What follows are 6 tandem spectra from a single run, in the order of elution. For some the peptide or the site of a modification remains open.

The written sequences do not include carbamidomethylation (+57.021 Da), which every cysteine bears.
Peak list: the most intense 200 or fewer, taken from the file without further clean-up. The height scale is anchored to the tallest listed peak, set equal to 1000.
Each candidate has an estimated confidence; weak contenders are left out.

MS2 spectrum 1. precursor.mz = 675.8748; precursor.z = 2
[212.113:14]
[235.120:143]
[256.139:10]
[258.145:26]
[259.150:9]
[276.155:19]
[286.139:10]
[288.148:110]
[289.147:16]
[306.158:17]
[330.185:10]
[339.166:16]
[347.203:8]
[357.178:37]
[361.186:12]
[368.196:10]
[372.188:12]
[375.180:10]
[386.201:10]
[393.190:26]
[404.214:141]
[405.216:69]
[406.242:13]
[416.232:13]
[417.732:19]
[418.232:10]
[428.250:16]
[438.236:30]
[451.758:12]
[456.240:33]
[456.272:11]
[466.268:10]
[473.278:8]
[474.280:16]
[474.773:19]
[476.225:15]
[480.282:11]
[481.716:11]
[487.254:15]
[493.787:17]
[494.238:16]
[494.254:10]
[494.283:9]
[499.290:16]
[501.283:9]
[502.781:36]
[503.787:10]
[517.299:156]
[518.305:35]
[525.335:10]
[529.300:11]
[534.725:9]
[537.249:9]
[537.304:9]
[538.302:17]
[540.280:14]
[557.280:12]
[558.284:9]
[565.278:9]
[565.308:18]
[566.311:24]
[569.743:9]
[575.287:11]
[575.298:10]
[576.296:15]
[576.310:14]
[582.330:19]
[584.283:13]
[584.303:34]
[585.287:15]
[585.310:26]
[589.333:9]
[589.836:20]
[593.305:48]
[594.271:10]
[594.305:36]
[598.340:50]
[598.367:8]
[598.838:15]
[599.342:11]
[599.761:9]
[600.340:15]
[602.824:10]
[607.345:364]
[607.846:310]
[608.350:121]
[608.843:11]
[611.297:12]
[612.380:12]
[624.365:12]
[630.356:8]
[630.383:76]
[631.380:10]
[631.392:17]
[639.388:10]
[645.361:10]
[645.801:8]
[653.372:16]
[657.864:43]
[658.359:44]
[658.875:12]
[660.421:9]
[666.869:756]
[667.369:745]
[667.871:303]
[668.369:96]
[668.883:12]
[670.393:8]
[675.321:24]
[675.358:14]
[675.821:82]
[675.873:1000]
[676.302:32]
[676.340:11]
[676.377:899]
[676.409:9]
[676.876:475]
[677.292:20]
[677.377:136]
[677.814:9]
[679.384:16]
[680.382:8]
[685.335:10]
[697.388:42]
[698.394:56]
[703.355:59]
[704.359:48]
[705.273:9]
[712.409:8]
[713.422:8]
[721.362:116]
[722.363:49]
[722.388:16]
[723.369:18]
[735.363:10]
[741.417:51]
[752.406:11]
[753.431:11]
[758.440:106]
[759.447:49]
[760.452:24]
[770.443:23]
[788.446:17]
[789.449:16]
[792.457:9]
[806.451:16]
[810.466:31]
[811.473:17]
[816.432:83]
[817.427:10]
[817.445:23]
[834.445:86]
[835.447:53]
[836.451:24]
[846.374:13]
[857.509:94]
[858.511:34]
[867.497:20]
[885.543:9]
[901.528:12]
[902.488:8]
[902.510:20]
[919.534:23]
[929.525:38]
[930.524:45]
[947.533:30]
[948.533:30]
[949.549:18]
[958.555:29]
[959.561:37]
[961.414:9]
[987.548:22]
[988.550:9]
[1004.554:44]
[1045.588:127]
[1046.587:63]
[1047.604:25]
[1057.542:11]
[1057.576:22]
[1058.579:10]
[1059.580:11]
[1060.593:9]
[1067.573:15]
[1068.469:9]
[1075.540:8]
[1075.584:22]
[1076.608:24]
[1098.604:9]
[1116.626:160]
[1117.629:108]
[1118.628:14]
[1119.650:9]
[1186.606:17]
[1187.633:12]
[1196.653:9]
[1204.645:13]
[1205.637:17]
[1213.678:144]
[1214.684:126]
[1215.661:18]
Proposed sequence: unidentified

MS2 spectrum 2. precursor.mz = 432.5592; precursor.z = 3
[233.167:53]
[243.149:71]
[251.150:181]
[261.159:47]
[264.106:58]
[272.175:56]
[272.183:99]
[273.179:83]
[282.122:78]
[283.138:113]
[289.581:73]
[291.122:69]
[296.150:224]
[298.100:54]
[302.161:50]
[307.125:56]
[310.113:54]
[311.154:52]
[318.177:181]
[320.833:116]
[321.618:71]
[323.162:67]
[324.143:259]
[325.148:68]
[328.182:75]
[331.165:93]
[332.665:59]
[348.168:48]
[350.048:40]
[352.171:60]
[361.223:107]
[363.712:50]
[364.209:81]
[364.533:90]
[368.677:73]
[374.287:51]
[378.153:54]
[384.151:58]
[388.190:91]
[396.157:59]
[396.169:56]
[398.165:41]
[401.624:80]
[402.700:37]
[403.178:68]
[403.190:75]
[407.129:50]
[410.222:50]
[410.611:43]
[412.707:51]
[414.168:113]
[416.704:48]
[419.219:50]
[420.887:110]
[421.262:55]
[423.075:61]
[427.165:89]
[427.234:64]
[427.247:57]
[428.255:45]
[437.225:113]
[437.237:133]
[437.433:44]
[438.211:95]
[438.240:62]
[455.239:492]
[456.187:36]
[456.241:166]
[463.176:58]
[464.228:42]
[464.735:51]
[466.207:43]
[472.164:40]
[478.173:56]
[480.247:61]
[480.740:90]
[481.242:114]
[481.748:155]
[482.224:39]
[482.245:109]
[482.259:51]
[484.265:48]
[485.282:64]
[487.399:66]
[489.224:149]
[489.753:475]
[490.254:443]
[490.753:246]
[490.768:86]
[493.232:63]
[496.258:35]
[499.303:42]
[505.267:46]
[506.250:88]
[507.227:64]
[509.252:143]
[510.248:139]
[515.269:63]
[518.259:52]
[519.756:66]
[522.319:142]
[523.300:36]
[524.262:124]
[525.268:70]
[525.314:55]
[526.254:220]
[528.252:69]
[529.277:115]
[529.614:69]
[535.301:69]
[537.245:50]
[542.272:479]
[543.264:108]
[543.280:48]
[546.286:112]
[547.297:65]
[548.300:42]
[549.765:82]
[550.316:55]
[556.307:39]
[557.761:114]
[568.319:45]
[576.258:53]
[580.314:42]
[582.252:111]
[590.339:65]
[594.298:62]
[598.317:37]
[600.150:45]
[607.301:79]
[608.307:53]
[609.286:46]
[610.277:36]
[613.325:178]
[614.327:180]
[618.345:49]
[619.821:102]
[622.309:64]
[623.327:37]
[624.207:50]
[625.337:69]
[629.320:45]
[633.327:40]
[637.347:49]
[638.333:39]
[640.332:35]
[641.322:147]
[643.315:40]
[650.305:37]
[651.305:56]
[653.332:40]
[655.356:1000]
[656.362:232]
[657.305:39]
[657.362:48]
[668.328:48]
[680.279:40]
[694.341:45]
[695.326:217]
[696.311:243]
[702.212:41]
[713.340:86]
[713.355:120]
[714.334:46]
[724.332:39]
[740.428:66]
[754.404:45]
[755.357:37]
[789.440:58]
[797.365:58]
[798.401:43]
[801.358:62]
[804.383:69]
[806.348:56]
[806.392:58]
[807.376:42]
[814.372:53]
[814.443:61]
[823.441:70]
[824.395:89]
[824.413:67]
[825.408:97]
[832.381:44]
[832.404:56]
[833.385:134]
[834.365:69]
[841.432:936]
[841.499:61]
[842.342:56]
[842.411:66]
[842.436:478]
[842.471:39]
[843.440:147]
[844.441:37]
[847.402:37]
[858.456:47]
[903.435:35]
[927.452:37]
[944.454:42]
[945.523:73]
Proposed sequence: GFIHWVSHANK (prob. 50%)
Annotated peaks: 261.159 -> y2; 318.177 -> b3; 328.182 -> y6++; 364.533 -> y9+++; 412.707 -> y7-NH3++; 427.247 -> a4; 437.225 -> b4-H2O; 455.239 -> b4; 456.241 -> b4 13C; 480.740 -> y8-H2O++; 481.242 -> y8-NH3++; 489.753 -> y8++; 490.254 -> y8++ 13C; 490.753 -> y8++ 13C2; 509.252 -> b9-H2O++; 510.248 -> int(HWVS); 518.259 -> b9++; 546.286 -> y9++; 613.325 -> a5; 619.821 -> y10++; 637.347 -> y6-H2O; 638.333 -> y6-NH3; 641.322 -> b5; 655.356 -> y6; 656.362 -> y6 13C; 657.362 -> y6 13C2; 824.413 -> y7-NH3; 841.432 -> y7

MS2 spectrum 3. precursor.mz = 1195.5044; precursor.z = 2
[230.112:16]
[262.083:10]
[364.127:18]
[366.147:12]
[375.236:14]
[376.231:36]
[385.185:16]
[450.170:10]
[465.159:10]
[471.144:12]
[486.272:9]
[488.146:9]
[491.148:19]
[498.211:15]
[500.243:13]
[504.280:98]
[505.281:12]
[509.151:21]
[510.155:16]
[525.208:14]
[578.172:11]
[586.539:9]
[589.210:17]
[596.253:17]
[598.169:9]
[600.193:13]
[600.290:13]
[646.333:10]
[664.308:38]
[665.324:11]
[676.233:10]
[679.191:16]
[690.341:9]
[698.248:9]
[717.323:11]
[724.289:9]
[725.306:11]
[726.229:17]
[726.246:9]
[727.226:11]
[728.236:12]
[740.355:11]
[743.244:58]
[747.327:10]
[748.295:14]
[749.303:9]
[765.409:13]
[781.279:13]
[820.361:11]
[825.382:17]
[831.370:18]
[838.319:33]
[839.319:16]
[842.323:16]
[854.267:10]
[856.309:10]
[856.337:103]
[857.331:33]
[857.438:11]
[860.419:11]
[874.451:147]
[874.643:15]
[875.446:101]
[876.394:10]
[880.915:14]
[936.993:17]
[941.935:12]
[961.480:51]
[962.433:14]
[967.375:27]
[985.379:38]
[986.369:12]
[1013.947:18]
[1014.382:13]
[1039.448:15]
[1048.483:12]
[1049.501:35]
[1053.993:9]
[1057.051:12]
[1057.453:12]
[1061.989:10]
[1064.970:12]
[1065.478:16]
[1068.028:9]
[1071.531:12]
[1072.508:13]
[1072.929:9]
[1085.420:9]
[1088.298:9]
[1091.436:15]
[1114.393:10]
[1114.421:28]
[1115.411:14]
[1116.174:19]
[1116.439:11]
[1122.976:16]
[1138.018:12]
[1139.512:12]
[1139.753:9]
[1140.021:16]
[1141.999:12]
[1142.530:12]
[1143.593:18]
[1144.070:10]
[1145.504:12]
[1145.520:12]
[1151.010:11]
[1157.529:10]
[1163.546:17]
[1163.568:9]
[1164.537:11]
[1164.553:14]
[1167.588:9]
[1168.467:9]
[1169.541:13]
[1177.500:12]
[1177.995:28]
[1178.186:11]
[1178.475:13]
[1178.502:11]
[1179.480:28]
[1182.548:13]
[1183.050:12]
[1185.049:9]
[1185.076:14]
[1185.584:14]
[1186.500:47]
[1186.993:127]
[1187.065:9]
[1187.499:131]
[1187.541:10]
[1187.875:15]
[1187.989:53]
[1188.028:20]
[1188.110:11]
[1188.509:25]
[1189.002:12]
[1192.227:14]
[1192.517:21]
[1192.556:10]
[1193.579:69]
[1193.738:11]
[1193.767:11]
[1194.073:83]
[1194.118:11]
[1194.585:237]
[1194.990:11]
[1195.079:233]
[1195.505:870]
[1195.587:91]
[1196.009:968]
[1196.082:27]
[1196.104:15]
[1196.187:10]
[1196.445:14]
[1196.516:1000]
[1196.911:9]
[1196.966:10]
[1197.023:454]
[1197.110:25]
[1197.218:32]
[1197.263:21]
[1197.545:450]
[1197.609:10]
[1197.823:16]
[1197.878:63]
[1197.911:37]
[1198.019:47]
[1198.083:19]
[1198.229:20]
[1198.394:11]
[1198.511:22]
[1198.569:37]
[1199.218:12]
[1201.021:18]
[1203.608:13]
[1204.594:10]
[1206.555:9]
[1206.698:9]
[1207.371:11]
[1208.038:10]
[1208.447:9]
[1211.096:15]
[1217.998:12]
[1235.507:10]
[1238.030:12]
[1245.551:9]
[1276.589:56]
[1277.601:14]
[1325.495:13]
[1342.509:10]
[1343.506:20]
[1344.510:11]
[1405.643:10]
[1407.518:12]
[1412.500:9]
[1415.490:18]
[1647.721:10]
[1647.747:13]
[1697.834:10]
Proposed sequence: not identified

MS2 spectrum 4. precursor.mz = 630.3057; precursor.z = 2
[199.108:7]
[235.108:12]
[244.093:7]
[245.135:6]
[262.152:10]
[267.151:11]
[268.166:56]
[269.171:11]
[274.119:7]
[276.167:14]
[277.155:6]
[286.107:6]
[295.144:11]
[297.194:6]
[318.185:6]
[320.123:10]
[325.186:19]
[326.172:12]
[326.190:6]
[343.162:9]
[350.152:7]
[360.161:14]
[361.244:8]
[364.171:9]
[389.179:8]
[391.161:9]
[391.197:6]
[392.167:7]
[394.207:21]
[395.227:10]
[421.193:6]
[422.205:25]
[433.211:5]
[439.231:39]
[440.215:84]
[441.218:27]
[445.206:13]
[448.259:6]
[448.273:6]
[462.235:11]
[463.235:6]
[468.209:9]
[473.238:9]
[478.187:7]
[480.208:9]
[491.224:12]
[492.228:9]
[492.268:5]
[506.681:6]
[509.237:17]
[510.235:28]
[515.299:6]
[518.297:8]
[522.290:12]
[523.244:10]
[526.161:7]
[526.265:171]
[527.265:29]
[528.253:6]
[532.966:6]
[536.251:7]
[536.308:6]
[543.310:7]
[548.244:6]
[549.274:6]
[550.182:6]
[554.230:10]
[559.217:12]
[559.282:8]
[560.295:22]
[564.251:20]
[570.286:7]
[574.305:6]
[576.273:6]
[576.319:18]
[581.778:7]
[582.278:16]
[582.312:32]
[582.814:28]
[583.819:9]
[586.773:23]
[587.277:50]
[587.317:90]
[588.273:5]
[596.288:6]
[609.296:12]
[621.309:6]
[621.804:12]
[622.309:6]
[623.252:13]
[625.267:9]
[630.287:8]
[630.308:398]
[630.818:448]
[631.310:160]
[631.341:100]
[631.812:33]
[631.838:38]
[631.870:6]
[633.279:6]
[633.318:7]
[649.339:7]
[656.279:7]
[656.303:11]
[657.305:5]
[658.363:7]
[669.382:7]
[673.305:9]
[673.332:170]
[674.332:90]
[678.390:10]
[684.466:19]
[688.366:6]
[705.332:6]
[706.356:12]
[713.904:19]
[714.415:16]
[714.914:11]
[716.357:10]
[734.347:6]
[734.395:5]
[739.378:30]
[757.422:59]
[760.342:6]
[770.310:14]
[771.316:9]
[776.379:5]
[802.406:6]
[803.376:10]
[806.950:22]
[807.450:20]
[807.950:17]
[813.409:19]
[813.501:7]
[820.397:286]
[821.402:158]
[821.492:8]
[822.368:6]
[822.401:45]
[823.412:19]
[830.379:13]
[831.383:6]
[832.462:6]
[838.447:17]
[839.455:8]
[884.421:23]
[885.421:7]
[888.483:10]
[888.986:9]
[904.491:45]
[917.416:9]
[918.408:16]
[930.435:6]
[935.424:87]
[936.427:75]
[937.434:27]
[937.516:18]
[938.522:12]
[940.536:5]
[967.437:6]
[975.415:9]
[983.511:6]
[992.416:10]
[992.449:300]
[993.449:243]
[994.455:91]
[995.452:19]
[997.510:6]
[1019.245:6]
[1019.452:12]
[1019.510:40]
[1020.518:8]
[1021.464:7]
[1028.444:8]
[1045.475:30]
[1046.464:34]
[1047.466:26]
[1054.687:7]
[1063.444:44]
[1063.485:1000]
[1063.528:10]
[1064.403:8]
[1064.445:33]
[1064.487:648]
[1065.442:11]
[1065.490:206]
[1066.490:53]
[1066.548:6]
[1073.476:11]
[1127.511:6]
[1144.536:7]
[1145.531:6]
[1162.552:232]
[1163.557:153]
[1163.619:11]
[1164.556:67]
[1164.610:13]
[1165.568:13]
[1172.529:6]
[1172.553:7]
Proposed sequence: unknown

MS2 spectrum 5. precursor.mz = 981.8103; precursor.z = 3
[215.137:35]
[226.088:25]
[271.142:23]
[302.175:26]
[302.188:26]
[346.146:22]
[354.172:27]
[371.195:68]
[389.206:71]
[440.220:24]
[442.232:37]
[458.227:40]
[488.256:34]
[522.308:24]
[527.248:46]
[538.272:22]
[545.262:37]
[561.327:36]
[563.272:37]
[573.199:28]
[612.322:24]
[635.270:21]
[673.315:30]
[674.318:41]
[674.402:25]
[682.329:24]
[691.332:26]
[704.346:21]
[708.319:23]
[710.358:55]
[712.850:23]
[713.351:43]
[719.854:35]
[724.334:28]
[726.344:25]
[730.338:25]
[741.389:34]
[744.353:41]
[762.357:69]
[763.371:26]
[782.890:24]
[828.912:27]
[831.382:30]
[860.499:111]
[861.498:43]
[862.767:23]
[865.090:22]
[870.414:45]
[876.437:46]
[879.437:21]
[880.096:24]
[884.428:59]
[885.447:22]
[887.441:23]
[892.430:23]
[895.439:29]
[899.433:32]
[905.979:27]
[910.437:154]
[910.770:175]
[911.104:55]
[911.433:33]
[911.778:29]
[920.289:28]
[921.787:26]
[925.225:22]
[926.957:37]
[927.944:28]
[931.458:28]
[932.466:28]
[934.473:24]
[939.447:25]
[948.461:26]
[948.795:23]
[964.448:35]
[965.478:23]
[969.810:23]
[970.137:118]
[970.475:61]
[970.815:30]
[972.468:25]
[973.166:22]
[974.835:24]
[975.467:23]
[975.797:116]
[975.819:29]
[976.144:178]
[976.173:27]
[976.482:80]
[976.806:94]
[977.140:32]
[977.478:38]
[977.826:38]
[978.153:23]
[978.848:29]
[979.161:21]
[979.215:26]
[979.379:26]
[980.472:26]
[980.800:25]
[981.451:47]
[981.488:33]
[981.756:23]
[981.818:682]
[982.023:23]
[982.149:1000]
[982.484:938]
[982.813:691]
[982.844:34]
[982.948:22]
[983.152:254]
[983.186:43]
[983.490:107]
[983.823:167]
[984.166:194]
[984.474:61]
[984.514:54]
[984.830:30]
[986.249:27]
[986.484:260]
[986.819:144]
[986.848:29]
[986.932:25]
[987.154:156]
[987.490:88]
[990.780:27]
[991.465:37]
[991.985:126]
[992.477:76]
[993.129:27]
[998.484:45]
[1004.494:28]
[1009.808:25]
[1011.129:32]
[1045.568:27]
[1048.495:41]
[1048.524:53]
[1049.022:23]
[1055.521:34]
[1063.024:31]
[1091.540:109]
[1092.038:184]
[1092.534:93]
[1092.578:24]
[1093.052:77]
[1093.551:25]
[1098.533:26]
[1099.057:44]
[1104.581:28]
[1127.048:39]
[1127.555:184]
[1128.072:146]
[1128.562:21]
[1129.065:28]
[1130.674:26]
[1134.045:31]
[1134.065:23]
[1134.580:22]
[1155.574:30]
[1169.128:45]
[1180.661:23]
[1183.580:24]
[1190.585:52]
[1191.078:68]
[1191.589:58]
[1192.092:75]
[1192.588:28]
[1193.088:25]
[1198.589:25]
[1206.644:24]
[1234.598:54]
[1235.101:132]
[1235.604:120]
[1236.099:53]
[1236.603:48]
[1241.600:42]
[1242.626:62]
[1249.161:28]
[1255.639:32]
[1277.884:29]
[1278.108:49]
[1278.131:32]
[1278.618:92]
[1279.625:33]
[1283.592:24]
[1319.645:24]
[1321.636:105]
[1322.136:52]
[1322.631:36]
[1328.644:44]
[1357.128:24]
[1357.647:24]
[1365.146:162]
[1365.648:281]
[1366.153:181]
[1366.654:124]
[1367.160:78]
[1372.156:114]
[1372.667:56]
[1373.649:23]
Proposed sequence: TLSSSSQASIEIDSLHEGVDFYSTITR (prob. 50%); alternatively TLSSSSQASIEIDSLHEGIDFYSTVTR (prob. 40%)
Annotated peaks, taking the likeliest candidate: 215.137 -> b2; 302.175 -> b3; 371.195 -> b4-H2O; 389.206 -> b4; 458.227 -> b5-H2O; 545.262 -> b6-H2O; 563.272 -> b6; 673.315 -> b7-H2O; 691.332 -> b7; 712.850 -> y12++; 744.353 -> b8-H2O; 762.357 -> b8; 828.912 -> b16++; 831.382 -> b9-H2O; 870.414 -> y15++; 884.428 -> b17-H2O++; 910.437 -> y25+++; 910.770 -> y25+++ 13C; 911.104 -> y25+++ 13C2; 911.433 -> y25+++ 13C3; 926.957 -> y16++; 975.819 -> parent-H2O+++; 976.144 -> parent-NH3+++; 976.482 -> parent-NH3+++ 13C; 981.818 -> parent+++; 982.149 -> parent+++ 13C; 982.484 -> parent+++ 13C2; 982.813 -> parent+++ 13C3; 984.474 -> y8-H2O; 991.465 -> y17++; 1091.540 -> b11; 1092.534 -> b11 13C; 1127.048 -> y20++; 1234.598 -> y22++; 1235.101 -> y22++ 13C; 1235.604 -> y22++ 13C2; 1236.099 -> y22++ 13C3; 1278.108 -> b24++; 1278.618 -> b24++ 13C; 1319.645 -> b13; 1321.636 -> y24++; 1322.136 -> y24++ 13C; 1322.631 -> y24++ 13C2; 1365.146 -> y25++; 1365.648 -> y25++ 13C; 1366.153 -> y25++ 13C2; 1366.654 -> y25++ 13C3

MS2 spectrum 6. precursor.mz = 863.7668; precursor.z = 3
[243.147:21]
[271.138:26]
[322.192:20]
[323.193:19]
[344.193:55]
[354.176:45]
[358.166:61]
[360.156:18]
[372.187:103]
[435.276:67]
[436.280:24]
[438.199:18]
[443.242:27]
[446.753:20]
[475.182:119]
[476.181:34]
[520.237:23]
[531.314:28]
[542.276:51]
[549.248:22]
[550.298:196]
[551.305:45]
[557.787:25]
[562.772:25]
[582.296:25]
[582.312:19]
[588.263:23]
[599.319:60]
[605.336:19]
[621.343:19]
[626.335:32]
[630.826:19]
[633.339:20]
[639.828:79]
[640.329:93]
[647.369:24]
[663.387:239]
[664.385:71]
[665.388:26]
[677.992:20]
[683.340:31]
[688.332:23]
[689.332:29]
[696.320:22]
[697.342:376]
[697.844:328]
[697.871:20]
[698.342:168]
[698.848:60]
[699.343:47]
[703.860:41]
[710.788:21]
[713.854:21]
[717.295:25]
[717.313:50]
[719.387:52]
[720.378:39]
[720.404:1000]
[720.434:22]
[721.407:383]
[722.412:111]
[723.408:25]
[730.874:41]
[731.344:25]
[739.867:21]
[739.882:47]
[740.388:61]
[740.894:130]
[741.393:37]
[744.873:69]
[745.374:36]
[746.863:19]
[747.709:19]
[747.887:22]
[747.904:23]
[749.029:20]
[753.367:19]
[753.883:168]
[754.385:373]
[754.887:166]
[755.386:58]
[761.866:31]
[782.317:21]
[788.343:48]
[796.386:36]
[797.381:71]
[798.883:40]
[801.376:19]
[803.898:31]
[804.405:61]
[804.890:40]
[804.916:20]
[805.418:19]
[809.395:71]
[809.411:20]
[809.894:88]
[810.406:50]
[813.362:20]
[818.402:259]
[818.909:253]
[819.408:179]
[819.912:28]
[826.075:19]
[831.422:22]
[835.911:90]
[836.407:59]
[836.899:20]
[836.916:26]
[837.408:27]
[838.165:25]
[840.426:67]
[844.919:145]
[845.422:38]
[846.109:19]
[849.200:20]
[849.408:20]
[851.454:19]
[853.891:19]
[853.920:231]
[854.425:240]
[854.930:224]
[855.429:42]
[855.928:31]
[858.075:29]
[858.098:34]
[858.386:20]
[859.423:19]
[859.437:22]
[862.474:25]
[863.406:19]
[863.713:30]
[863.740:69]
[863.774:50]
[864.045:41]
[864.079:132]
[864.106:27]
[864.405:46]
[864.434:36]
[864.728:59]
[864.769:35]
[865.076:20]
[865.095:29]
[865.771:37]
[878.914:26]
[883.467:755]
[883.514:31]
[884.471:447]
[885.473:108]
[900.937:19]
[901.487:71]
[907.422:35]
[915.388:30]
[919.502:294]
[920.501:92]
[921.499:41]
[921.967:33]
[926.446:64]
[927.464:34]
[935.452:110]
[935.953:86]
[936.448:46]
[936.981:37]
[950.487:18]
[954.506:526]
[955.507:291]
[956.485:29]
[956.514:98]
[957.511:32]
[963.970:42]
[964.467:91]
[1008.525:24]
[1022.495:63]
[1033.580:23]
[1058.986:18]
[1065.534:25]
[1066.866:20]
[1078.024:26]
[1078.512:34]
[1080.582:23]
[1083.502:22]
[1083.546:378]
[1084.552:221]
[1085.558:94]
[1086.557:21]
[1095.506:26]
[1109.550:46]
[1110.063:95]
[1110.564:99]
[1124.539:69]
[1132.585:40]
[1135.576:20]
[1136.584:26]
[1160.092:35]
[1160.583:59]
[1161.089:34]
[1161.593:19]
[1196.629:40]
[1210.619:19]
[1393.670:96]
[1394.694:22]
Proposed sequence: no reliable match

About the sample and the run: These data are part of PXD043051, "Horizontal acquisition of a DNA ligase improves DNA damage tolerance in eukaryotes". This sample is of Adineta vaga origin. The sample: material: whole animal soluble protein extract. Cleaved with trypsin. Spectrometer: timsTOF Pro.